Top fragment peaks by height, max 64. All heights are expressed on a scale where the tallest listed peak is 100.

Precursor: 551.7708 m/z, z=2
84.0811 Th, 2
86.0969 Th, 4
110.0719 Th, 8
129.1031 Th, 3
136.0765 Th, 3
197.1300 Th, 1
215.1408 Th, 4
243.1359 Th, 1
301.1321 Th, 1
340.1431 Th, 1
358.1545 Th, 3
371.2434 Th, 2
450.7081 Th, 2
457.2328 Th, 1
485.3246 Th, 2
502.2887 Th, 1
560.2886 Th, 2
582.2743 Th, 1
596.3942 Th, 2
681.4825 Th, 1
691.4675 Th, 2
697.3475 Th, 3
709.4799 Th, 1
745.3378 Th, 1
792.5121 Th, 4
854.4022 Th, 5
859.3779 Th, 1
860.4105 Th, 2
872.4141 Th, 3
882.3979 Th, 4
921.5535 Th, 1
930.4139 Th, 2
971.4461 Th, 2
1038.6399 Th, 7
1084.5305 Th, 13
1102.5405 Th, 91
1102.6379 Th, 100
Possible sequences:
1) ELYHGYHAI (confidence 0.90)
Molecular formula: C52H71N13O14
Error: +2.4 ppm
Taxon: Homo sapiens
Peak annotations: imm(L/I) (86.0969), imm(H) (110.0719), imm(Y) (136.0765), a2 (215.1408), b2 (243.1359), b7^2+ (450.7081), y5 (560.2886), b5-H2O (582.2743), y6 (697.3475), b6-H2O (745.3378), y7 (860.4105), b7-H2O (882.3979), b8 (971.4461), parent (1102.5405)

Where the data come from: Species of origin: Homo sapiens. Sample conditions: run type: fraction series; strain: SK-N-MC expressing HLA-A*02:01; material: cells; health: Ewing sarcoma; treatment: untreated; extract: HLA class I peptides (bb7.2 immunoprecipitation); fraction: 7. No digest: the peptides were measured without adding a protease. Instrument | Orbitrap Fusion.